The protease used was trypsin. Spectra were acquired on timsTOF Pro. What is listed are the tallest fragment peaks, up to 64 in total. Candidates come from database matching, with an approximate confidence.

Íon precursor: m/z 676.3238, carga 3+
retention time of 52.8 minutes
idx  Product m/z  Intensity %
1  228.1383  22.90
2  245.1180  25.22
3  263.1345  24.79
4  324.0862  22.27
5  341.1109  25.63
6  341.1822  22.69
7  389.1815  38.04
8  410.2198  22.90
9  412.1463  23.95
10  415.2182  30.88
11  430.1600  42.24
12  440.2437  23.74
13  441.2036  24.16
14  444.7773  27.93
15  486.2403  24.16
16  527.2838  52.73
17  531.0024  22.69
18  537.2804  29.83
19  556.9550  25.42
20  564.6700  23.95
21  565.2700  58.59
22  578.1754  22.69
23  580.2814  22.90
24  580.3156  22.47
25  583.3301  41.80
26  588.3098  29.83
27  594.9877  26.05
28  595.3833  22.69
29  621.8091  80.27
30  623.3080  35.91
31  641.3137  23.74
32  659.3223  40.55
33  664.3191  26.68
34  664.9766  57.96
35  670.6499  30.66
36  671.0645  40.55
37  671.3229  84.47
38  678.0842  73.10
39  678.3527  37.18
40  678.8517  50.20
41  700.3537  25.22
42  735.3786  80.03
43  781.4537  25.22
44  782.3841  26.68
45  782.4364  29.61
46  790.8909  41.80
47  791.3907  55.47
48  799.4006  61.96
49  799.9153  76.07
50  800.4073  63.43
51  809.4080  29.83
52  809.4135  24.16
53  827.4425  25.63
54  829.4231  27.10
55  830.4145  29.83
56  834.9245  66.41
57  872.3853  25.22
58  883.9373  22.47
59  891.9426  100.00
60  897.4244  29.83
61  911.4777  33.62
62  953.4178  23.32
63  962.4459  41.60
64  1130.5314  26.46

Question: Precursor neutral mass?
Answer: Neutral mass = 3 × (m/z − 1.00728) = 2025.950 Da.

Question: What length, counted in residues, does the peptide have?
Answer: It has 18 residues.

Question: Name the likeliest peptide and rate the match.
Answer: DENAQNIISAVAHEMEQK (prob. 99%)

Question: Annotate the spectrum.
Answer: 341.1109: b3-H2O | 412.1463: b4-H2O | 430.1600: b4 | 486.2403: y8^2+ | 556.9550: y15^3+ | 565.2700: y10^2+ | 621.8091: y11^2+ | 670.6499: p-NH3^3+ | 678.3527: y12^2+ | 678.8517: y12^2+ M+1 | 735.3786: y13^2+ | 790.8909: y14-NH3^2+ | 791.3907: y14-NH3^2+ M+1 | 799.4006: y14^2+ | 834.9245: y15^2+ | 872.3853: y7 | 891.9426: y16^2+